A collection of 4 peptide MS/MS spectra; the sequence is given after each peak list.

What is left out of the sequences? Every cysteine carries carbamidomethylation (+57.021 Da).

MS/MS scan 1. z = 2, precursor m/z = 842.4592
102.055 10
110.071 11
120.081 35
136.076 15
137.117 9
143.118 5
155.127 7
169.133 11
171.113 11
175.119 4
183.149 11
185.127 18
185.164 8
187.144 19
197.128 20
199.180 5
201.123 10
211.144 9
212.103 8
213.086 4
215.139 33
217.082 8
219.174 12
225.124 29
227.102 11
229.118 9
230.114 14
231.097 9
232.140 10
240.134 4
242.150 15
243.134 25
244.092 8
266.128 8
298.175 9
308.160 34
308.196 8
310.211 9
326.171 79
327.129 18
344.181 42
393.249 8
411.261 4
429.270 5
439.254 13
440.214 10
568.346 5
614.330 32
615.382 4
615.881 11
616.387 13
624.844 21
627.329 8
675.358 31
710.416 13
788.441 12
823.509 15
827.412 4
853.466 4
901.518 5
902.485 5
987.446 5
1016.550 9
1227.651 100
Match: ELTIPNDLIGCIIGR (99%)
Elemental formula: C73H126N20O23S
Observed mass: 1682.904 Da
Residues the ladder does not order: E1-L2, P5-N6, G10-I13
Ion assignments:
102.055 → a1
143.118 → IG-28 internal
171.113 → IG internal
175.119 → y1
183.149 → IP-28 internal
201.123 → DL-28 internal
211.144 → IP internal
212.103 → PN internal
215.139 → a2
225.124 → b2-18
229.118 → DL internal
232.140 → y2
243.134 → b2
326.171 → b3-18
327.129 → PND internal
344.181 → b3
439.254 → b4-18
440.214 → IPND internal
614.330 → y11^2+
675.358 → y6
788.441 → y7
901.518 → y8
1016.550 → y9
1227.651 → y11

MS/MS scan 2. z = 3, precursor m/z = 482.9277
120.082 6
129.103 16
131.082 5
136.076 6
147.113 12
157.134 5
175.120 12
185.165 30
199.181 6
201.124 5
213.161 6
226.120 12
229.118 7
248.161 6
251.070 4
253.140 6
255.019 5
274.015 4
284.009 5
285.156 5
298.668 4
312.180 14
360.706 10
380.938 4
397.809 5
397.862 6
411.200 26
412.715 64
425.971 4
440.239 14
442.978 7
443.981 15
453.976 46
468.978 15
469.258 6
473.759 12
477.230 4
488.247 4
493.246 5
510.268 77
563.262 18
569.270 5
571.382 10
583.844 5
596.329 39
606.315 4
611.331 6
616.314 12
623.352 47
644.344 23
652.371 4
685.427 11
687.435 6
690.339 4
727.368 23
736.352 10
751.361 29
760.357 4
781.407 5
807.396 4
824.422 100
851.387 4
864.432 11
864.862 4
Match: PQGQVLPMGVQHR (99%)
Elemental formula: C62H103N21O17S
Observed mass: 1445.761 Da
Residues the ladder does not order: P1-Q2, G3-Q4, G9-V10
Ion assignments:
175.120 → y1
185.165 → VL-28 internal
213.161 → VL internal
226.120 → b2
285.156 → GQV internal
298.668 → y5^2+
312.180 → y2
411.200 → b4
412.715 → y7^2+
440.239 → y3
469.258 → y8^2+
493.246 → b5-17
510.268 → b5
596.329 → y5
611.331 → y11^2+
623.352 → b6
727.368 → y6
807.396 → y7-17
824.422 → y7

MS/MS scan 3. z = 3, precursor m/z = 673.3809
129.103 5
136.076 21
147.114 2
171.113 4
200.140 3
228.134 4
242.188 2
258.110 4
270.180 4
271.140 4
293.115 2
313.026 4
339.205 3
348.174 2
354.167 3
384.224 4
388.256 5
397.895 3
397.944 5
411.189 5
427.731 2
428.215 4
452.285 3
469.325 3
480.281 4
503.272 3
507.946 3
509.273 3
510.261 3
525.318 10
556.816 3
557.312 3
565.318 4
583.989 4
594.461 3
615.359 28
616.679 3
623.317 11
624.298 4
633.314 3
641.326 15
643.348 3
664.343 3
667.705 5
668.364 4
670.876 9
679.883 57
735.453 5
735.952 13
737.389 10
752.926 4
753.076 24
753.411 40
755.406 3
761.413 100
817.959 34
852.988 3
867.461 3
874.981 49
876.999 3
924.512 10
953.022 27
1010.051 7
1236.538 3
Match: LGVNLYEVQQHLVHLQK (99%)
Elemental formula: C92H148N26O25
Observed mass: 2017.121 Da
Residues the ladder does not order: V8-V13, L15-Q16
Ion assignments:
129.103 → y1-18
136.076 → Imm-Y
147.114 → y1
171.113 → b2
200.140 → NL-28 internal
228.134 → NL internal
242.188 → a3
270.180 → b3
271.140 → GVN internal
293.115 → YE internal
384.224 → b4
388.256 → y3
480.281 → b5-17
525.318 → y4
557.312 → y9-17^2+
615.359 → y10^2+
616.679 → y15^3+
643.348 → b6-17
667.705 → precursor-17^3+
670.876 → y11-18^2+
679.883 → y11^2+
761.413 → y12^2+
817.959 → y13^2+
874.981 → y14^2+
924.512 → y15^2+
953.022 → y16^2+

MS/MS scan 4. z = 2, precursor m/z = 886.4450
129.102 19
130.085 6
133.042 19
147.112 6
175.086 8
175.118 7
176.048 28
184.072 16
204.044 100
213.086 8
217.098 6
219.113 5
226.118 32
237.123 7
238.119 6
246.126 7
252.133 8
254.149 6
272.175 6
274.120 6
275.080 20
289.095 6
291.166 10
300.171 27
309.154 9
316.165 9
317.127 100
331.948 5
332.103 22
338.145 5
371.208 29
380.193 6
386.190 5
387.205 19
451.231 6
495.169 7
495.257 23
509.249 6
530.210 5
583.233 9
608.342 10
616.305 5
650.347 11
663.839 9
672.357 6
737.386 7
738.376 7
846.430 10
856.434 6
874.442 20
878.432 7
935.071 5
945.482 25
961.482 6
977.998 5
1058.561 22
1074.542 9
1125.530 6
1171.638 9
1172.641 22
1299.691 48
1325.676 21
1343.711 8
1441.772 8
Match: [Carbamyl]-CAGPTALLAHEIGFGSK (99%)
Elemental formula: C77H122N22O24S
Observed mass: 1770.875 Da
Residues the ladder does not order: G13-F14, G15-S16
Ion assignments:
129.102 → y1-18
130.085 → y1-17
133.042 → Imm-C(cam)
147.112 → y1
176.048 → a1
204.044 → b1
226.118 → AGP internal
275.080 → b2
291.166 → y3
332.103 → b3
338.145 → AHE internal
380.193 → HEI internal
451.231 → LAHE internal
495.257 → y5
509.249 → b10-18^2+
530.210 → b5
583.233 → b6-18
608.342 → y6
672.357 → y13^2+
737.386 → y7
856.434 → y8-18
874.442 → y8
945.482 → y9
1058.561 → y10
1171.638 → y11
1343.711 → y13

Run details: Biological source: Homo sapiens. Fragmentation method: HCD.